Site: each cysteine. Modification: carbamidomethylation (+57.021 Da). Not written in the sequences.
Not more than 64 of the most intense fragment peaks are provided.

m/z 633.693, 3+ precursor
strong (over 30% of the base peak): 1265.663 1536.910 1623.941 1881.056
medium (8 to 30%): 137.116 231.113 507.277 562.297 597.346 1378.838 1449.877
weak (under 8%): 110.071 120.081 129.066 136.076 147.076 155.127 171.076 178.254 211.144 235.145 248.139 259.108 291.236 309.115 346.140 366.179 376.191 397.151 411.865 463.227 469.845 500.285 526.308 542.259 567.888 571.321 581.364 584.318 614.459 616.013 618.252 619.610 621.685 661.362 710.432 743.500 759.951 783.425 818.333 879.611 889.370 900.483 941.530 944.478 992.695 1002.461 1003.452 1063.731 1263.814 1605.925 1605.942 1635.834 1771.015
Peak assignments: 155.127 -> y1 +K(+8.01); 291.236 -> y2 +K(+8.01); 614.459 -> y5 +PII; 743.500 -> y6 +E; 879.611 -> y7 +K(+8.01); 992.695 -> y8 +L; 1063.731 -> y9 +A; 567.888 -> y10²⁺ +A; 1263.814 -> y11 +E; 1378.838 -> y12 +D; 1449.877 -> y13 +A; 1536.910 -> y14 +S; 1623.941 -> y15 +S; 1771.015 -> y16 +F; 137.116 -> y1-H2O; 759.951 -> y14-H2O²⁺; 1605.925 -> y15-H2O; 259.108 -> b2-NH3; 346.140 -> b3-NH3; 618.252 -> b6-H2O; 818.333 -> b8-H2O; 889.370 -> b9-H2O; 1002.461 -> b10-H2O; 248.139 -> a2; 211.144 -> int PI; 120.081 -> imm F
ID: QFSSADEAALK(+8.01)EPIIK(+8.01)K(+8.01)
Reliability: very high, 99%
Mods: a heavy SILAC label on K11, a heavy SILAC label on K16 and a heavy SILAC label on K17
Theoretical neutral mass: 1898.0575 Da
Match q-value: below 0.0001
Taxon: Homo sapiens
Measured neutral mass: 1898.057 Da
Order not shown by the fragments: P13-I15

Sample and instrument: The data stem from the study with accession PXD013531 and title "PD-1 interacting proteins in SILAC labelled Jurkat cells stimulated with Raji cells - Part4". Sample from Homo sapiens. Experimental condition: strain: Jurkat T cells with heavy-labelled Raji B cells; material: PD-1-OST affinity-purified complexes from cell lysate; extract: Strep-Tactin affinity purification. The proteins were cleaved with trypsin. Source instrument: Orbitrap Fusion Lumos. Fragments with a clear isotope pattern were recalculated as singly charged ions.